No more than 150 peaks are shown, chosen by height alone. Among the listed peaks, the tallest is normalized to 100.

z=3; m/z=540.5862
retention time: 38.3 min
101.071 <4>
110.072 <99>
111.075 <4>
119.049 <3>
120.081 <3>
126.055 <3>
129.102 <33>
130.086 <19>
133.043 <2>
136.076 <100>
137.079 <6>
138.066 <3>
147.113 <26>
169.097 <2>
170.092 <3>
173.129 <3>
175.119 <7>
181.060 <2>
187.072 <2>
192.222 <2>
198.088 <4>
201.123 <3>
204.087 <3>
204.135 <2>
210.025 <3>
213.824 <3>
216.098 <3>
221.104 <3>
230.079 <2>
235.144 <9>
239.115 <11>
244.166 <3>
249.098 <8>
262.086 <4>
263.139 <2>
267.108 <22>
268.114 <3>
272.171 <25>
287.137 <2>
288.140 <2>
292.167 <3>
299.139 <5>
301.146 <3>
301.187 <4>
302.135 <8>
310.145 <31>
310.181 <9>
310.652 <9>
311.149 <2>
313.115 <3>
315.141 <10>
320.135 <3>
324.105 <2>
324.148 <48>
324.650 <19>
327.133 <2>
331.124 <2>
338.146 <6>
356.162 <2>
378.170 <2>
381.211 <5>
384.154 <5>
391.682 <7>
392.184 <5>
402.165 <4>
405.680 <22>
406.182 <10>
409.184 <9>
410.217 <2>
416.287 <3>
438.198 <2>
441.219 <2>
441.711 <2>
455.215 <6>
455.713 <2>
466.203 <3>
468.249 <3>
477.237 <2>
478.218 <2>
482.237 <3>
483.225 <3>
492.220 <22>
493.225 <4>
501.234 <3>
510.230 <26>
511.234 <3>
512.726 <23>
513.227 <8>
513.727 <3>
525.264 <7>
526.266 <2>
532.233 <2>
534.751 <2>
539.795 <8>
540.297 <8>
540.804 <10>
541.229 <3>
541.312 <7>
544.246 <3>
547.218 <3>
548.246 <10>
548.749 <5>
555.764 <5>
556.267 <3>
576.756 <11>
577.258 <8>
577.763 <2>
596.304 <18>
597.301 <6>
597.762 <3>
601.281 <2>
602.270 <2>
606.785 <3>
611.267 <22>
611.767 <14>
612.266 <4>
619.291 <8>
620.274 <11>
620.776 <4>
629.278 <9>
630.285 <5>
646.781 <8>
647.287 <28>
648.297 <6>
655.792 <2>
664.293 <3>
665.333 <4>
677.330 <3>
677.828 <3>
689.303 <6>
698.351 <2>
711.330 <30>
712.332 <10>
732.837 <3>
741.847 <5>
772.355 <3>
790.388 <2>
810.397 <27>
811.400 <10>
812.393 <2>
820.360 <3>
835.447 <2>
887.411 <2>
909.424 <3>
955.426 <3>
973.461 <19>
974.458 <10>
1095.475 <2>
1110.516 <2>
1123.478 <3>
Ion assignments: 110.072: imm. H, 111.075: imm. H iso1, 129.102: y1-H2O, 130.086: y1-NH3, 136.076: imm. Y, 137.079: imm. Y iso1, 147.113: y1, 187.072: internal DA, 198.088: internal AGS-H2O, 216.098: internal AGS, 239.115: a2, 249.098: b2-H2O, 263.139: y5^2+, 267.108: b2, 268.114: b2 iso1, 287.137: internal AGSA, 292.167: y2-H2O, 315.141: b6-H2O^2+, 320.135: b3-H2O, 324.148: b6^2+, 324.650: b6^2+ iso1, 331.124: internal DAGS, 338.146: b3, 381.211: y3, 405.680: b7^2+, 406.182: b7^2+ iso1, 409.184: b4, 455.215: b8^2+, 455.713: b8^2+ iso1, 468.249: y4, 482.237: a5, 492.220: b5-H2O, 493.225: b5-H2O iso1, 510.230: b5, 511.234: b5 iso1, 512.726: b9^2+, 513.227: b9^2+ iso1, 513.727: b9^2+ iso2, 525.264: y5, 526.266: y5 iso1, 548.246: b10^2+, 548.749: b10^2+ iso1, 555.764: y10^2+, 556.267: y10^2+ iso1, 576.756: b11^2+, 577.258: b11^2+ iso1, 577.763: b11^2+ iso2, 596.304: y6, 611.267: b12-H2O^2+, 611.767: b12-H2O^2+ iso1, 612.266: b12-H2O^2+ iso2, 619.291: a6, 620.274: b12^2+, 620.776: b12^2+ iso1, 629.278: b6-H2O, 630.285: b6-H2O iso1, 646.781: b13-H2O^2+, 647.287: b6, 655.792: b13^2+, 677.330: y13^2+, 677.828: y13^2+ iso1, 711.330: y7, 712.332: y7 iso1, 732.837: y14-H2O^2+, 741.847: y14^2+, 810.397: y8, 811.400: y8 iso1, 909.424: b8, 973.461: y9, 974.458: y9 iso1, 1095.475: b10, 1110.516: y10
Top hit: HEAATHYVDAGSAYK
Probability: 0.99
PTMs: none
Molecular formula: C71H102N20O24
Intensity explained: 73%
Cleavages seen: 14 of 14
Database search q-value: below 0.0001
From protein: Alpha-soluble NSF attachment protein (DPMN_101682, A0A9D4R8J9)
Observed mass: 1618.737 Da
Residues whose order the peaks leave open: none

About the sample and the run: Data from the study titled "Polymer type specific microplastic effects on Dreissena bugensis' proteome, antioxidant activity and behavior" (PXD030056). The origin of the sample is Dreissena rostriformis bugensis. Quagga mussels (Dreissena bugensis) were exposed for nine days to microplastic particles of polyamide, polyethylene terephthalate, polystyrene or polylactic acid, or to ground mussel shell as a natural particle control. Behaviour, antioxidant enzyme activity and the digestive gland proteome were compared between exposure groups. Sample conditions: material: digestive gland. Protease: trypsin. Spectra from Q Exactive HF-X.